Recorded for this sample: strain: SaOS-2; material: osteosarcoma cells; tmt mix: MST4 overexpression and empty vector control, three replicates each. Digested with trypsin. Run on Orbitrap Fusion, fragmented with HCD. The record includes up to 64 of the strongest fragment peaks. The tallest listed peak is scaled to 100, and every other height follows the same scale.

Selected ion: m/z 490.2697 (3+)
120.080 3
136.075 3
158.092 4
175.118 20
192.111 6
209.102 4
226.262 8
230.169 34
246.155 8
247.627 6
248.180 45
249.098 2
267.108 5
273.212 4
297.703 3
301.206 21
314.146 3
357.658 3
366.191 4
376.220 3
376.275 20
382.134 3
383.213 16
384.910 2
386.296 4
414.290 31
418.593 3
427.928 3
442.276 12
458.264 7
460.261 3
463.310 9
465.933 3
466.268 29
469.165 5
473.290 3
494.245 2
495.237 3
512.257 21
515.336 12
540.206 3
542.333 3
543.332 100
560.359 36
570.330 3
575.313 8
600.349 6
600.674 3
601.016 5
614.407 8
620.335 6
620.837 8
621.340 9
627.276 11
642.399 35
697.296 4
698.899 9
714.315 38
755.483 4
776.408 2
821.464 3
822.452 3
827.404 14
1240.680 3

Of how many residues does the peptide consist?
The peptide is 11 residues long.

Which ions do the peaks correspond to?
543.332 is b(3), 714.315 is y(6), 642.399 is b(4), 230.169 is tag ion, 414.290 is b(2), 512.257 is y(4), 301.206 is b(1), 175.118 is y(1), 383.213 is y(3), 827.404 is y(7), 515.336 is a(3), 627.276 is y(5), 246.155 is y(2), 614.407 is a(4), 247.627 is y(4)-H2O^2+, 192.111 is y(3)^2+, 469.165 is int. SDEH, 267.108 is int. EH, 209.102 is int. HA, 386.296 is a(2), 273.212 is a(1), 158.092 is y(1)-NH3, 366.191 is y(3)-NH3, 755.483 is b(5), 314.146 is y(5)^2+, 357.658 is y(6)^2+, 382.134 is int. DEH, 249.098 is int. EH-H2O, 494.245 is y(4)-H2O

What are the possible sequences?
[+229.1629]-AIEVLSDEHAR - 99%

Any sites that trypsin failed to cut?
It has none.

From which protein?
Pre-mRNA-splicing factor SYF1 (XAB2, Q9HCS7), residues 655 to 665.

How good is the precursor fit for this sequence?
The theoretical value, m/z 490.2701, yields a relative error of -0.8 ppm.